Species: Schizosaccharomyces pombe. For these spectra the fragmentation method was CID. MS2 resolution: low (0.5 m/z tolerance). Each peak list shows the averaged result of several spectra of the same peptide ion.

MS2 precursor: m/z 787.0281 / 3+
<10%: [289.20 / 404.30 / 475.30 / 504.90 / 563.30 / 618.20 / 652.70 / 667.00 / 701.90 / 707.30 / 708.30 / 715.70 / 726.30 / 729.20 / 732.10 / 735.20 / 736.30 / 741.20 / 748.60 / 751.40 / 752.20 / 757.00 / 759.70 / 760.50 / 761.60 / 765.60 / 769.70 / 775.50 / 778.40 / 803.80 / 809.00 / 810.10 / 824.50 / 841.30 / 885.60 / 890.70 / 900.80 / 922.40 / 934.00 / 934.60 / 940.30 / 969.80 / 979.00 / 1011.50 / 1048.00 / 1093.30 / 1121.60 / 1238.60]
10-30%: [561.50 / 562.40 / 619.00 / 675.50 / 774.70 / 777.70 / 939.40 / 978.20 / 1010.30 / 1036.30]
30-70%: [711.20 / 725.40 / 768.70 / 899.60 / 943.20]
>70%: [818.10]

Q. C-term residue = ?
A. R, that is, arginine.

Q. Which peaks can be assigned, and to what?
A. 289.20: y2, 404.30: y3, 475.30: y4, 725.40: y6, 824.50: y7, 939.40: y8, 1010.30: y9, 1238.60: y11, 504.90: b9²⁺, 1121.60: b10, 561.50: b10²⁺, 619.00: b11²⁺, 675.50: b12²⁺, 711.20: b13²⁺, 768.70: b14²⁺, 818.10: b15²⁺, 899.60: b16²⁺, 943.20: b17²⁺, 1036.30: b19²⁺, 707.30: y6-H2O, 969.80: b18-H2O²⁺, 562.40: y5 or y10²⁺, 726.30: y6 M+1, 940.30: y8 M+1

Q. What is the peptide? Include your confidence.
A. {"SGHHNFVNDIDIADVYSADNR": "99%"}

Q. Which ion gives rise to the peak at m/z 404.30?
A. m/z 404.30, ion y3, the last 3 residues (DNR), charge 1+.